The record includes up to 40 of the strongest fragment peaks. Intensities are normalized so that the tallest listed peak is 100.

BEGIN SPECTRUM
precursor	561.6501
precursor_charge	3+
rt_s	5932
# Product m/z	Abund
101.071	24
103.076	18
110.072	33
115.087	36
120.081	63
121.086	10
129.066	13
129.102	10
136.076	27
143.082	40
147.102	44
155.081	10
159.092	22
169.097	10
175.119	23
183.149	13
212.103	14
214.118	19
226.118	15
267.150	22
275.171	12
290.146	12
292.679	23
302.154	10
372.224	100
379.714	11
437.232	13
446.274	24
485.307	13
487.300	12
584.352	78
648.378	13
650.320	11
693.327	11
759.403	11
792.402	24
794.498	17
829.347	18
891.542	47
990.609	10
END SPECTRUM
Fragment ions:
y1+ +R 175.119
y4+ +AQL 487.300
y5+ +P 584.352
y5++ 292.679
y8+ +PPL 891.542
y8++ 446.274
y9+ +V 990.609
b2+ +AA 143.082
b3+ +A 214.118
b8+ 693.327
b9+ +V 792.402
a2+ 115.087
internal PA 169.097
Imm-Q 101.071
Imm-H 110.072
Peptide: AAAAN(deam)GHVVPPLPAQLR (fairly confident)
Modifications: deamidation on N5; Molecular formula: C75H123N23O21; Intensity explained: 44%; Bonds covered: 7 of 16; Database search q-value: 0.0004; From protein: Uncharacterized protein (CHLRE_03g161550v5, A8IFZ1); Species: Chlamydomonas reinhardtii; Measured neutral mass: 1681.928 Da; Stretches of unproven order: A4-V8, P10-L12, A14-L16

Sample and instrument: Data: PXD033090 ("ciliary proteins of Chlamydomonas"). The sample was prepared from Chlamydomonas reinhardtii. Recorded for this sample: strain: 21gr (CC-1690, mt+); genotype: wild type; material: cilia. Digestion protease: trypsin. Acquired on Q Exactive HF with HCD.